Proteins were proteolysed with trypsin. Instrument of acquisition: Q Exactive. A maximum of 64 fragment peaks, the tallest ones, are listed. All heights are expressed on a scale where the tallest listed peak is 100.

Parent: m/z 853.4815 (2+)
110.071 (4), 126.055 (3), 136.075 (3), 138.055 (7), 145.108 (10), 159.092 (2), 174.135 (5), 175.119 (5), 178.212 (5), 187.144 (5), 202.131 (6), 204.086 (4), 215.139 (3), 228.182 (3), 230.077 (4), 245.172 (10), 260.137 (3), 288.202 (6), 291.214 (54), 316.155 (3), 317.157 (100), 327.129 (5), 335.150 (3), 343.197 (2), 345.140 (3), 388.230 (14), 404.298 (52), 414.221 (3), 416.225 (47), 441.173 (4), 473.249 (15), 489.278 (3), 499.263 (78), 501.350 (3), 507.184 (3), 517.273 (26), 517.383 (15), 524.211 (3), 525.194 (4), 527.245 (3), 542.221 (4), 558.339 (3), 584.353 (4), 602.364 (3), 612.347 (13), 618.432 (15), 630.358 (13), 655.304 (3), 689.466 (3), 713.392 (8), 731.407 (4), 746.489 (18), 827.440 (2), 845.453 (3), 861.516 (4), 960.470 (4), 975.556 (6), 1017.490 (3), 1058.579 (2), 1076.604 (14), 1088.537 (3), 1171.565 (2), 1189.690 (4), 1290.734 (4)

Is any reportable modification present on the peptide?
Reportable modification: yes; an iTRAQ 4-plex tag on the N-terminus and an iTRAQ 4-plex tag on K14.

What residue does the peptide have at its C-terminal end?
K (lysine).

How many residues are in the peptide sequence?
14 residues long.

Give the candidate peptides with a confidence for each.
(+144.10)-GDVTITNDGATILK(+144.10) (99%)

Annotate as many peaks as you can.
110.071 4 ?
126.055 3 ?
136.075 3 ?
138.055 7 ?
145.108 10 whole tag
159.092 2 ?
174.135 5 a1
175.119 5 ?
178.212 5 ?
187.144 5 internal-TI-CO
202.131 6 b1
204.086 4 ?
215.139 3 internal-TI
228.182 3 ?
230.077 4 internal-ND
245.172 10 ?
260.137 3 ?
288.202 6 ?
291.214 54 y1
316.155 3 ?
317.157 100 b2
327.129 5 ?
335.150 3 ?
343.197 2 internal-GATI
345.140 3 internal-DGAT
388.230 14 a3
404.298 52 y2
414.221 3 ?
416.225 47 b3
441.173 4 ?
473.249 15 ?
489.278 3 a4
499.263 78 b4-H2O
501.350 3 ?
507.184 3 ?
517.273 26 b4
517.383 15 y3
524.211 3 ?
525.194 4 ?
527.245 3 ?
542.221 4 ?
558.339 3 ?
584.353 4 ?
602.364 3 a5
612.347 13 b5-H2O
618.432 15 y4
630.358 13 b5
655.304 3 ?
689.466 3 y5
713.392 8 b6-H2O
731.407 4 b6
746.489 18 y6
827.440 2 b7-H2O
845.453 3 b7
861.516 4 y7
960.470 4 b8
975.556 6 y8
1017.490 3 b9
1058.579 2 ?
1076.604 14 y9
1088.537 3 b10
1171.565 2 b11-H2O
1189.690 4 y10
1290.734 4 y11